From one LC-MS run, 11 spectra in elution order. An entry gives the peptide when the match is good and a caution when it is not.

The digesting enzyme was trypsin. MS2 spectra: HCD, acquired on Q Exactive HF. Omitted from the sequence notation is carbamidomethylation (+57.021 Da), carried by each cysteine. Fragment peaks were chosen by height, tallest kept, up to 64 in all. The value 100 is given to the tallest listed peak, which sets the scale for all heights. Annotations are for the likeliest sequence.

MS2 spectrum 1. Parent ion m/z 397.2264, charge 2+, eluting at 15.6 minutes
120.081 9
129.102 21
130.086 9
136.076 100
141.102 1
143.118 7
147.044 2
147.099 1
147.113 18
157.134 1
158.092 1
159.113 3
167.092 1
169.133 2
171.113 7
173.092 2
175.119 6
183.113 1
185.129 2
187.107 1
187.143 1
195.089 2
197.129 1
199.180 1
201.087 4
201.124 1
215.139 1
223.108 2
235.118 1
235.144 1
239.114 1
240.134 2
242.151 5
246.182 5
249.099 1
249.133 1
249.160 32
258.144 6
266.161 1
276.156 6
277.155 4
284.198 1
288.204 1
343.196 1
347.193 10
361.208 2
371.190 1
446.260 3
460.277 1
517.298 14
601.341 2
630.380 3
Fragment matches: {"y(1)+ +K": 147.113, "y(2)+ +V": 246.182, "y(4)+ +EA": 446.260, "y(5)+ +A": 517.298, "y(6)+ +L": 630.380, "b(2)+ +YL": 277.155, "y(1)-H2O+": 129.102, "y(1)-NH3+": 130.086, "a(2)+": 249.160, "int AV-CO": 143.118, "int LA-CO": 157.134, "int AV": 171.113, "int AE-CO": 173.092, "int LA": 185.129, "int AE": 201.087, "int AEAV": 371.190, "Imm-Y": 136.076}
Candidates:
- YLAEAVK (leaning)

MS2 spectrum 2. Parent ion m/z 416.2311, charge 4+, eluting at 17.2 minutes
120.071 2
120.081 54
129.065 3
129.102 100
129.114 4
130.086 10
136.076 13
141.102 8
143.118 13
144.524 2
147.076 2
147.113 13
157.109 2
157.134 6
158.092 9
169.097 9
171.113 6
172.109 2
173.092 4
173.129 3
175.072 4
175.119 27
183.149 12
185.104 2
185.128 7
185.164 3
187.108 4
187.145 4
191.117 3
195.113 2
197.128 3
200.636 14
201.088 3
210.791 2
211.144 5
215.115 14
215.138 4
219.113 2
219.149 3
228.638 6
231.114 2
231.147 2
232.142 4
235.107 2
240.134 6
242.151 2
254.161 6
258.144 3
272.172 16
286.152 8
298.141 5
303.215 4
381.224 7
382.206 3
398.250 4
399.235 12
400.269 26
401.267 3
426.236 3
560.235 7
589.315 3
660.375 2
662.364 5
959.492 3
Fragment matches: {"y(1)+ +K": 147.113, "y(2)+ +R": 303.215, "y(3)+ +P": 400.269, "y(3)++": 200.636, "y(5)+ +FD": 662.364, "y(8)+ +PAE": 959.492, "y(1)-H2O+": 129.102, "y(1)-NH3+": 130.086, "b(2)-NH3+": 211.144, "int PAE": 298.141, "int AEKP": 426.236, "int PAEFD": 560.235, "Imm-F": 120.081, "Imm-R": 129.114}
Candidates:
- KVFAEKPAEFDPRK (tentative)

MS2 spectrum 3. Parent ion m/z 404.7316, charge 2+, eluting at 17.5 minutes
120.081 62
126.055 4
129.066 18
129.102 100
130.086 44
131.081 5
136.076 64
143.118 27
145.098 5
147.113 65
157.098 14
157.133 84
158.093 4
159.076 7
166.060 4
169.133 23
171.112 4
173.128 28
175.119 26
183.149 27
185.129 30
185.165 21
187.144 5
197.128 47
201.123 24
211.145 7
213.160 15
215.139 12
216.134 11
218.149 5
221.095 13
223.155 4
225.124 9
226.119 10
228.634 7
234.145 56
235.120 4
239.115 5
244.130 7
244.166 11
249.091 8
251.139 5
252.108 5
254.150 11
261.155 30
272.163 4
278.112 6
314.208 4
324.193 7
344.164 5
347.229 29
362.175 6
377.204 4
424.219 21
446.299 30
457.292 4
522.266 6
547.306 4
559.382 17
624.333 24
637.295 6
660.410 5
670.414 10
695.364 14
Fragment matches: {"y(1)+ +K": 147.113, "y(2)+ +N": 261.155, "y(3)+ +Y": 424.219, "y(5)+ +SL": 624.333, "y(6)+ +A": 695.364, "b(2)+ +LA": 185.129, "b(3)+ +S": 272.163, "y(1)-H2O+": 129.102, "y(1)-NH3+": 130.086, "y(2)-NH3+": 244.130, "b(3)-H2O+": 254.150, "a(2)+": 157.133, "a(3)+": 244.166, "Imm-Y": 136.076}
Candidates:
- LASLYNK (fairly confident)
Modified residues: none | Mass error: -0.5 ppm

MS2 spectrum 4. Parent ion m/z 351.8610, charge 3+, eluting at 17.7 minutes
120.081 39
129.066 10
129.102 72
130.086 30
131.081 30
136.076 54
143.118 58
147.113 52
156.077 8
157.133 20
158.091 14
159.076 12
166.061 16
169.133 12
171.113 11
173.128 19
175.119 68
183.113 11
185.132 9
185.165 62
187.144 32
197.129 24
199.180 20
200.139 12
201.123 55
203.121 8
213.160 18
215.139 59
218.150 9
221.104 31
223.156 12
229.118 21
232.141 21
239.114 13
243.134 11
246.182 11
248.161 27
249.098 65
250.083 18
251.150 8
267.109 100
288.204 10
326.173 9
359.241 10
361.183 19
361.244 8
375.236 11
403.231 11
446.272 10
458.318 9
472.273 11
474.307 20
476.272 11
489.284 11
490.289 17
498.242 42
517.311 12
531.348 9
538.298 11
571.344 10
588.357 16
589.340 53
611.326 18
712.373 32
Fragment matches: {"y(1)+ +R": 175.119, "y(2)+ +G": 232.141, "y(3)+ +E": 361.183, "y(4)+ +H": 498.242, "y(5)+ +I": 611.326, "y(6)+ +T": 712.373, "b(2)+ +VE": 229.118, "y(1)-NH3+": 158.091, "a(2)+": 201.123}
Candidates:
- VEITIHEGR (confident)
Modified residues: none | Mass error: -0.3 ppm

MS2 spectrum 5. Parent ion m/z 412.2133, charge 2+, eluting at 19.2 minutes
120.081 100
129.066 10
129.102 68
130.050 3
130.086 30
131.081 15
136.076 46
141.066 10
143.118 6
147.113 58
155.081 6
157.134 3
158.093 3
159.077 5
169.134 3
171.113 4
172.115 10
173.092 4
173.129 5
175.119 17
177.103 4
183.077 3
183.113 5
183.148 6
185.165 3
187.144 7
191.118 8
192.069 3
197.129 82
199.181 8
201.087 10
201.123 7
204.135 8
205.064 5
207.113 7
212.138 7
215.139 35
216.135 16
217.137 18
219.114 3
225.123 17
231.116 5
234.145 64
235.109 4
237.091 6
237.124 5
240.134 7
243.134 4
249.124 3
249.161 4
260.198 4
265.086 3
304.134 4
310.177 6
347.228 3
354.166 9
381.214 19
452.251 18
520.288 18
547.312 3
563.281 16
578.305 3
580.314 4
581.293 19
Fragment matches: {"y(1)+ +K": 147.113, "y(2)+ +S": 234.145, "y(3)+ +F": 381.214, "y(4)+ +A": 452.251, "y(5)+ +E": 581.293, "b(2)+ +EL": 243.134, "y(1)-H2O+": 129.102, "y(1)-NH3+": 130.086, "y(2)-H2O+": 216.135, "y(5)-H2O+": 563.281, "b(2)-H2O+": 225.123, "b(3)-H2O+": 354.166, "a(2)+": 215.139, "int EA-CO": 173.092, "int EA-H2O": 183.077, "int AF-CO": 191.118, "int EA": 201.087, "int FS-CO": 207.113, "int AF": 219.114, "int FS": 235.109, "Imm-F": 120.081}
Candidates:
- ELEAFSK (fairly confident)
Modified residues: none | Mass error: -0.3 ppm

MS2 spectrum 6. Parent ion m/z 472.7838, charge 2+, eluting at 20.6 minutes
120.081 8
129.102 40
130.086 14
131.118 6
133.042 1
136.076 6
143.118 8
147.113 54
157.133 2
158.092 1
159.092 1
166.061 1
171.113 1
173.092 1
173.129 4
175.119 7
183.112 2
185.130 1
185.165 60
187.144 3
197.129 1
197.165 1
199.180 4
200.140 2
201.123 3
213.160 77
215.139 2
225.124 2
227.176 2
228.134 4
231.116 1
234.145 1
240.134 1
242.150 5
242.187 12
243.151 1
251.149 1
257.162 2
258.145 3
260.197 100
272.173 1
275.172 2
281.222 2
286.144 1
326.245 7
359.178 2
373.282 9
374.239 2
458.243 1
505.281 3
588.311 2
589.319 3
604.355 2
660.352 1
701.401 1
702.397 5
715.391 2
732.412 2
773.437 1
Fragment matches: {"y(1)+ +K": 147.113, "y(3)+ +QV": 374.239, "y(4)+ +M": 505.281, "y(5)+ +V": 604.355, "y(6)+ +Q": 732.412, "b(2)+ +IV": 213.160, "y(1)-H2O+": 129.102, "y(1)-NH3+": 130.086, "y(6)-NH3+": 715.391, "a(2)+": 185.165, "int VQ-CO": 200.140, "int VQ": 228.134, "int VM": 231.116, "int QVM": 359.178, "int VQVM": 458.243}
Candidates:
- IVQVMQVK (tentative)
- IVQVMVQK (doubtful)

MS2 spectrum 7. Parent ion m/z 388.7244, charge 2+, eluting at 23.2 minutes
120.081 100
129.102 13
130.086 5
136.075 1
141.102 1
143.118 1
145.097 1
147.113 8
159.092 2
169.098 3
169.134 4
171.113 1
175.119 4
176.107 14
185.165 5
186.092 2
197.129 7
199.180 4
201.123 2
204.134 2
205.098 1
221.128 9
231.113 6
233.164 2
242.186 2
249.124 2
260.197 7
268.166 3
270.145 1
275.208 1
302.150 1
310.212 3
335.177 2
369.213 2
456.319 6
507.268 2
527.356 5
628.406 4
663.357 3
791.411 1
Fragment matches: {"y(1)+ +R": 175.119, "y(4)+ +NFA": 507.268, "y(6)+ +GV": 663.357, "b(2)+ +LG": 171.113, "a(2)+": 143.118, "a(3)+": 242.186, "Imm-F": 120.081}
Candidates:
- LGVNFAR (doubtful)
- ISAPM[Oxidation]LK picked at isotope +1 (doubtful)

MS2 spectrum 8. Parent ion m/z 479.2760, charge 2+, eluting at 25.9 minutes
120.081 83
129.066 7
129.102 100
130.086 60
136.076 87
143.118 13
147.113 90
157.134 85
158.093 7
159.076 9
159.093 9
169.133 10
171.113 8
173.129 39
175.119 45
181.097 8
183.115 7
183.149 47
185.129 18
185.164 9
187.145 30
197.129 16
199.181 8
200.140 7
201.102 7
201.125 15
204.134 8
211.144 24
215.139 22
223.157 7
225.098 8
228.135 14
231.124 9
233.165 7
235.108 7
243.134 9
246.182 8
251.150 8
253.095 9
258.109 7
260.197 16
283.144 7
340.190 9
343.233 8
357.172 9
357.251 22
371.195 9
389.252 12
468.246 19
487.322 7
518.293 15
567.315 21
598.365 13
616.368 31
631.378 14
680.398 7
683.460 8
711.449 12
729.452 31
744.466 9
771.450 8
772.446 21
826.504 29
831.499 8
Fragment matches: {"y(1)+ +K": 147.113, "y(2)+ +I": 260.197, "y(4)+ +QV": 487.322, "y(5)+ +E": 616.368, "y(6)+ +I": 729.452, "y(7)+ +P": 826.504, "y(1)-H2O+": 129.102, "y(1)-NH3+": 130.086, "int IEQ": 371.195, "int PIEQ": 468.246, "int PIEQV": 567.315, "int PIEQVI": 680.398}
Candidates:
- MPIEQVIK (fairly confident)
Modified residues: none | Mass error: +1.0 ppm

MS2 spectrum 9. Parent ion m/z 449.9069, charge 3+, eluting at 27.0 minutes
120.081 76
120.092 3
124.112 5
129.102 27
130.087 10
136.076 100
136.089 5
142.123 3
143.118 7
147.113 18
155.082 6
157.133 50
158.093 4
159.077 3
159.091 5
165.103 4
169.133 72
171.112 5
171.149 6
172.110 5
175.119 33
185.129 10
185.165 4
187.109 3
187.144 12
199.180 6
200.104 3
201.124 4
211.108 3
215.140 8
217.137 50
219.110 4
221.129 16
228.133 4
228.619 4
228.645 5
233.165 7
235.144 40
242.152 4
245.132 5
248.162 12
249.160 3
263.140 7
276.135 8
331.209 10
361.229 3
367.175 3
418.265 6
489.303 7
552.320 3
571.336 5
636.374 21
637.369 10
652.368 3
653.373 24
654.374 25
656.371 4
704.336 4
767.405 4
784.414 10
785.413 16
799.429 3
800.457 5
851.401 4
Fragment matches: {"y(1)+ +K": 147.113, "y(6)+": 704.336, "y(7)+ +F": 851.401, "b(2)+ +AI": 185.129, "y(1)-H2O+": 129.102, "y(1)-NH3+": 130.087, "a(2)+": 157.133, "Imm-F": 120.081, "Imm-Y": 136.076}
Candidates:
- AIQALFGEHAYK (doubtful)

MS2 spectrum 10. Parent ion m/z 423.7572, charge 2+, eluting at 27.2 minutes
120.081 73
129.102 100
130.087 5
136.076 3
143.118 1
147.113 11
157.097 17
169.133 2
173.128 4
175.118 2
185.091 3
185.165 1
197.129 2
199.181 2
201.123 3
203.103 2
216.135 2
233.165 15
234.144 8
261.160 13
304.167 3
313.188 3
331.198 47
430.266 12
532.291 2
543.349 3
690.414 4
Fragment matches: {"y(1)+ +K": 147.113, "y(2)+ +S": 234.144, "y(3)+ +P": 331.198, "y(4)+ +V": 430.266, "y(5)+ +L": 543.349, "y(6)+ +F": 690.414, "b(2)+ +GV": 157.097, "b(3)+ +F": 304.167, "y(1)-NH3+": 130.087, "y(2)-H2O+": 216.135, "y(3)-H2O+": 313.188, "a(2)+": 129.102, "int VP-CO": 169.133, "int PS": 185.091, "int VP": 197.129, "int FL-CO": 233.165, "int FL": 261.160, "Imm-F": 120.081}
Candidates:
- GVFLVPSK (fairly confident)
Modified residues: none | Mass error: -1.5 ppm

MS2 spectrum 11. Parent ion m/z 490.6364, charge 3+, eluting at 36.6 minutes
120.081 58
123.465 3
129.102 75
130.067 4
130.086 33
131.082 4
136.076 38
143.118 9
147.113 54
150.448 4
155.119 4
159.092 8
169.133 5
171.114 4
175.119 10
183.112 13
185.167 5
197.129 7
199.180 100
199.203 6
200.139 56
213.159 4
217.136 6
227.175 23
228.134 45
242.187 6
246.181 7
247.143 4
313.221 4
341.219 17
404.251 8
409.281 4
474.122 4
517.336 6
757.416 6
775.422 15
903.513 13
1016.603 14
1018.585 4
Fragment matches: {"y(1)+ +K": 147.113, "y(2)+ +V": 246.181, "y(4)+ +SA": 404.251, "y(5)+ +L": 517.336, "y(7)+ +EE": 775.422, "y(8)+ +K": 903.513, "y(9)+ +I": 1016.603, "b(2)+ +IL": 227.175, "b(3)+ +N": 341.219, "y(1)-H2O+": 129.102, "y(1)-NH3+": 130.086, "y(7)-H2O+": 757.416, "a(2)+": 199.180, "a(3)+": 313.221, "int AV-CO": 143.118, "int AV": 171.114, "int LN-CO": 200.139, "int LN": 228.134, "int IK": 242.187}
Candidates:
- ILNIIKEELSAVK (confident)
Modified residues: none | Mass error: +0.6 ppm